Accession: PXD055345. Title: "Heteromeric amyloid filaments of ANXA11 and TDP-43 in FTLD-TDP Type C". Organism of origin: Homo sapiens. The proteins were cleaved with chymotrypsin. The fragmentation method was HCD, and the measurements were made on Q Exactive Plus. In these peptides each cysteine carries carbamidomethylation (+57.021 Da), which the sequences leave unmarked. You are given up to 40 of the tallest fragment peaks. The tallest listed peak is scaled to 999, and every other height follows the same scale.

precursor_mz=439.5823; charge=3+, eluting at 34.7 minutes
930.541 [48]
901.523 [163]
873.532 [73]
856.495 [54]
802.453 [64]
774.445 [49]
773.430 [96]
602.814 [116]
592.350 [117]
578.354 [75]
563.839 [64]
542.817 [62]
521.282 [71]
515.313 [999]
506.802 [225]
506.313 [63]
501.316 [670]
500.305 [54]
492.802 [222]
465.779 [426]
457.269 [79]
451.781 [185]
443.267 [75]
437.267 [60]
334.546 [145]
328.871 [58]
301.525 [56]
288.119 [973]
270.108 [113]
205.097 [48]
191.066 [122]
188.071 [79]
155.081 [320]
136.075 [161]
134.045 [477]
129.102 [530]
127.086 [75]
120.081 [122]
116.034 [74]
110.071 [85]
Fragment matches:
ion	m/z
y1 +D	134.045
y2 +G	191.066
y3 +P	288.119
b2++ +KK	129.102
b7++	465.779
b8++ +V	515.313
b9++ +P	563.839
b10++ +G	592.350
y1-H2O	116.034
y3-H2O	270.108
b7-NH3++	457.269
b8-H2O++	506.313
b8-NH3++	506.802
internal PG-CO	127.086
internal PG	155.081
immonium F	120.081
Top candidate: KKELRQFVPGD, probability 0.99
Theoretical neutral mass: 1315.7248 Da; Intensity explained: 63%; Bonds covered: 5 of 10; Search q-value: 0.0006; Protein match: 2',3'-cyclic-nucleotide 3'-phosphodiesterase (CNP, P09543); Location: 220-230; Measured neutral mass: 1315.725 Da; Termini: one end was not made by the enzyme